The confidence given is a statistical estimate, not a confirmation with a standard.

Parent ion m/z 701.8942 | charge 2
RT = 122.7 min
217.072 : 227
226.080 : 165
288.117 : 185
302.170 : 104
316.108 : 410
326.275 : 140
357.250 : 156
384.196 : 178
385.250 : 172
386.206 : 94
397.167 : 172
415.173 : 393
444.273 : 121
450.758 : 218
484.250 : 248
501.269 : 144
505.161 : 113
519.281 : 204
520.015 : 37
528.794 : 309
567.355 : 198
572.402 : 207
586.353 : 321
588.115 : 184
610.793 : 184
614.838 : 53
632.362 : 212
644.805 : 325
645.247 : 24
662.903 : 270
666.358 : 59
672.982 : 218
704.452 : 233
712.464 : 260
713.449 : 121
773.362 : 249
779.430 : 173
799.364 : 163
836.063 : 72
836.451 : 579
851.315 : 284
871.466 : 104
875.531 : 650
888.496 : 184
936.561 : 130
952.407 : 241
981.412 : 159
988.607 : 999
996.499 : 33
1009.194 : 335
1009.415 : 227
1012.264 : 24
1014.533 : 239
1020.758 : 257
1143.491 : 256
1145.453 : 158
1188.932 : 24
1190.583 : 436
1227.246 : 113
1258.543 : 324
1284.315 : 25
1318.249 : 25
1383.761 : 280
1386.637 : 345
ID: EDAVLYLLEIPK, very likely, 90%
Chemical formula: C66H107N13O20; Calculated mass: 1401.7755 Da; Mass error: -1.2 ppm; Bonds covered: 5 of 11; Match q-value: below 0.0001; Source protein: Tight junction protein 2 (TJP2, Q9UDY2); Location: 569-580; Measured neutral mass: 1401.774 Da
Fragment matches: a3+ (288.117), b3+ (316.108), y3+ (357.250), b4-H2O+ (397.167), YLLE internal (519.281), y6+ (712.464), y7+ (875.531), y8+ (988.607)

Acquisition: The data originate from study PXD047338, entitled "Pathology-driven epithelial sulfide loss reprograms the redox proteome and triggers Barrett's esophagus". Biological source: Homo sapiens. Experimental condition: material: esophageal biopsy. Proteins were digested with trypsin. Mass spectrometer: timsTOF Pro 2.